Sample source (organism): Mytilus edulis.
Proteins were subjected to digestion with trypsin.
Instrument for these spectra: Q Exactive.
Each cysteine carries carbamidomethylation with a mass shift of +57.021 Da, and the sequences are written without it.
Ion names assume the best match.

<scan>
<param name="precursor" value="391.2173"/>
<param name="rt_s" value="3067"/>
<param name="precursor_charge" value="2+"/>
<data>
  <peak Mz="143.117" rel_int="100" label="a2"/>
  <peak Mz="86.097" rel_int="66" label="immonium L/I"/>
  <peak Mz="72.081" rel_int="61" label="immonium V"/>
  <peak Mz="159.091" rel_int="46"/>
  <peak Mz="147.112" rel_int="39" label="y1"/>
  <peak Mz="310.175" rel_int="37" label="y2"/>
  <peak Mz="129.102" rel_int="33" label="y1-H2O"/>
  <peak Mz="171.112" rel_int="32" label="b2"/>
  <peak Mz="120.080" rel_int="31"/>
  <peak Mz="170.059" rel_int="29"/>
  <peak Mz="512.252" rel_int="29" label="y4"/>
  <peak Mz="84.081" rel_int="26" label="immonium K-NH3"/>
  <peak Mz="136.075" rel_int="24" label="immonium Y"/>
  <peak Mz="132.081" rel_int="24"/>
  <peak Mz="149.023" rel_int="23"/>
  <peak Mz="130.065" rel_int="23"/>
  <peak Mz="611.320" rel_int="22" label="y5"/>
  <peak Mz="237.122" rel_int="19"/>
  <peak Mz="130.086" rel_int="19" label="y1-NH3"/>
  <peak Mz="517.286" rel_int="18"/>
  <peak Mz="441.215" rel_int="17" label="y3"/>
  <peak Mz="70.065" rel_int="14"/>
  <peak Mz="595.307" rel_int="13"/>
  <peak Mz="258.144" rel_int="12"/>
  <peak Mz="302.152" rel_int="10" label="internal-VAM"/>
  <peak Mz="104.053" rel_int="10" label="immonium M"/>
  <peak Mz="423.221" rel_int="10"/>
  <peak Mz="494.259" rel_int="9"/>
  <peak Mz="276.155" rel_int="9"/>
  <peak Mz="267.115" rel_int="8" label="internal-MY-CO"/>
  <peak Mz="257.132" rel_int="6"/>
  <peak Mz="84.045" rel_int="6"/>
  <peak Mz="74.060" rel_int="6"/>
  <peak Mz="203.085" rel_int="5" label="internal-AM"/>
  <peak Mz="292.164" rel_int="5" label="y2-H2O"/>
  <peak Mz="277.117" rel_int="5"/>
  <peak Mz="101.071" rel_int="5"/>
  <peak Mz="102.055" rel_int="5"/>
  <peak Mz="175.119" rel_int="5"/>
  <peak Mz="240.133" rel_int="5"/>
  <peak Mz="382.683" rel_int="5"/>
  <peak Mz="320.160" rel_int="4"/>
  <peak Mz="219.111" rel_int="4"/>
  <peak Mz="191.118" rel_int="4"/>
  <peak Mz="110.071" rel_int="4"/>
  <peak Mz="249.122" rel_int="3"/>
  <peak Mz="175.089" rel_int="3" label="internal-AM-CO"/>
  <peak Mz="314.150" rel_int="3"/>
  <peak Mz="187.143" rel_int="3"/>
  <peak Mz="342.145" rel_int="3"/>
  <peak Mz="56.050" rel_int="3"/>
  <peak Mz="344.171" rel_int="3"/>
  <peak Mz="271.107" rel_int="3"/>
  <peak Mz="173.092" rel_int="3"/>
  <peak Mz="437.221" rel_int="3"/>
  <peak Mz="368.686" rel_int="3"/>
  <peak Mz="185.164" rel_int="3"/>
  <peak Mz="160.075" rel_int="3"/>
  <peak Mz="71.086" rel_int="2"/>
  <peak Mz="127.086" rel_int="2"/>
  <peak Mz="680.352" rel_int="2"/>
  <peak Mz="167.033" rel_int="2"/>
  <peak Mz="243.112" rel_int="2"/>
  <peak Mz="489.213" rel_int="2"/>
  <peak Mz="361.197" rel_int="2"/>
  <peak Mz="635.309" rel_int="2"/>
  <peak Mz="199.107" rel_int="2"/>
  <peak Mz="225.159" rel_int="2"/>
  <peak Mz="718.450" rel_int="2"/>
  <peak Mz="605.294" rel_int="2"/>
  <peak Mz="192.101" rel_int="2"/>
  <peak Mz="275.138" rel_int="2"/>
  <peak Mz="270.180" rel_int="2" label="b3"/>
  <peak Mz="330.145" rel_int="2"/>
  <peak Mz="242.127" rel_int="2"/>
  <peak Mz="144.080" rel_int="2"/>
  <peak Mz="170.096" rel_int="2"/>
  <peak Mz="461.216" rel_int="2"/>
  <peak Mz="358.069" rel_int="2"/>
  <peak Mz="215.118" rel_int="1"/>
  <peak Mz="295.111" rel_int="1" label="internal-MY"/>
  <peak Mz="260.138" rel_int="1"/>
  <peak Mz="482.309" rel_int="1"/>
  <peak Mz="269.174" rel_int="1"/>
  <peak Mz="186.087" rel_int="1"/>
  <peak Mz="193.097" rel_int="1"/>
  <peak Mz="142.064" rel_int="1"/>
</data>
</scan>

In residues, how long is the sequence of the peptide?
Number of residues: 7.

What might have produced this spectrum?
1) GLVAMYK 95%